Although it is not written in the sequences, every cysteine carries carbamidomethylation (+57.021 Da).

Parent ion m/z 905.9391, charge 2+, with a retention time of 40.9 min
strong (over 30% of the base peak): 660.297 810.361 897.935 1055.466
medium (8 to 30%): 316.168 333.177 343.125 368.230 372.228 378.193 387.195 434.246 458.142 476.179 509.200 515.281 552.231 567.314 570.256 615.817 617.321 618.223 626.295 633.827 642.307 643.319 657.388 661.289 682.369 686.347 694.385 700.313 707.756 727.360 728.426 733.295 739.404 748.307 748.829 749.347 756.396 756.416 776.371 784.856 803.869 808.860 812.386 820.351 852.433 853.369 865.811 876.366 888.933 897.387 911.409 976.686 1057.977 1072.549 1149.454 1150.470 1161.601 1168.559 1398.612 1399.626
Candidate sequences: {"LEAVETLGSTSTICSDK": "75%", "anything else": "25%"}
Precursor neutral mass: 1809.864 Da
Annotation: [(509.200, "y4"), (810.361, "y7"), (911.409, "y8"), (1055.466, "y10"), (1168.559, "y11"), (749.347, "y14++"), (643.319, "b6"), (756.416, "b7"), (626.295, "y12-H2O++"), (776.371, "y15-NH3++"), (476.179, "int. ICSD")]

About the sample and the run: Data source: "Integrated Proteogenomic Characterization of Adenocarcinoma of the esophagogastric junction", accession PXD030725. Taxon: Homo sapiens. Sample details: material: esophagogastric junction tissue. The protease here was trypsin. Instrument used: autoflex.